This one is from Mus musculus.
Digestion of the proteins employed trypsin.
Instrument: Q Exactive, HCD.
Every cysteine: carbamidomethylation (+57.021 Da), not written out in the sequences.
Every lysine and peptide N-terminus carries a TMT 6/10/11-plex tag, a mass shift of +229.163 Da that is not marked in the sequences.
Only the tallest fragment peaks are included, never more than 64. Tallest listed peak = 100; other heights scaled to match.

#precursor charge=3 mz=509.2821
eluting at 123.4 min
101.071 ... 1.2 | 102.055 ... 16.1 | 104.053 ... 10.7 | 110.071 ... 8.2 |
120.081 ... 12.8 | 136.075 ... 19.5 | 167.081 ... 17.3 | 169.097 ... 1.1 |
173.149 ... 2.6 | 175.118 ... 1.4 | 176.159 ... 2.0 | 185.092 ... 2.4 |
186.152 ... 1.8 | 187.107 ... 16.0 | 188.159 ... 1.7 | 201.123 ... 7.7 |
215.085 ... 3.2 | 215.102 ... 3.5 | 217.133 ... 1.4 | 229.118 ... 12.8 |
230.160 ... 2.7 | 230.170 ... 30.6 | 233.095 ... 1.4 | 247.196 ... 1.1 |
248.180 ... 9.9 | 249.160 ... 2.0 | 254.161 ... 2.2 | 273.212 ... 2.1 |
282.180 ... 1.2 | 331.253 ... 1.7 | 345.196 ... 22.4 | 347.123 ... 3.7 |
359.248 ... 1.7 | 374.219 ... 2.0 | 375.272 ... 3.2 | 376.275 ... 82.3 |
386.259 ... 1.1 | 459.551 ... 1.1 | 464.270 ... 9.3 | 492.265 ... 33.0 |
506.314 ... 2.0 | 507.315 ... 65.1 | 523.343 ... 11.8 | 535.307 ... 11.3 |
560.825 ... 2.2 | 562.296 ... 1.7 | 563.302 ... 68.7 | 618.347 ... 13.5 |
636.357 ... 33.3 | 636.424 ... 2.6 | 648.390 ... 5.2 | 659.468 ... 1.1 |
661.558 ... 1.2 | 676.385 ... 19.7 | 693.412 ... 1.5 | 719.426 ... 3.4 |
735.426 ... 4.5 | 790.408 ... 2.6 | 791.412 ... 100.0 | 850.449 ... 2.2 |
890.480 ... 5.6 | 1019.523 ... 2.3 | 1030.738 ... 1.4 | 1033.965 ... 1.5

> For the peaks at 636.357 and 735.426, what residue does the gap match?
Gap: 99.069 | Match: valine (V) | Residue mass: 99.068

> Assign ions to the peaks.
[(102.055, "E immonium"), (104.053, "M immonium"), (120.081, "F immonium"), (187.107, "internal-DV-CO"), (201.123, "internal-LD-CO"), (215.102, "internal-DV"), (229.118, "internal-LD"), (230.170, "tag ion"), (254.161, "y2++"), (345.196, "b1+"), (359.248, "y1-NH3+"), (376.275, "y1+"), (464.270, "a2+"), (492.265, "b2+"), (507.315, "y2+"), (535.307, "a3+"), (563.302, "b3+"), (618.347, "y3-H2O+"), (636.357, "y3+"), (648.390, "a4+"), (676.385, "b4+"), (735.426, "y4+"), (791.412, "b5+"), (850.449, "y5+"), (890.480, "b6+"), (1019.523, "b7+")]

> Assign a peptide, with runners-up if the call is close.
DFALDVEMK - 99%

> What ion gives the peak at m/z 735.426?
It is y4+ at m/z 735.426: the last 4 residues (VEMK), charge 1+.

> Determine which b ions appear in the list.
b1, b2, b3, b4, b5, b6 and b7.

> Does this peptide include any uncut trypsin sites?
It has none.

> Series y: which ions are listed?
y1, y2, y3, y4 and y5.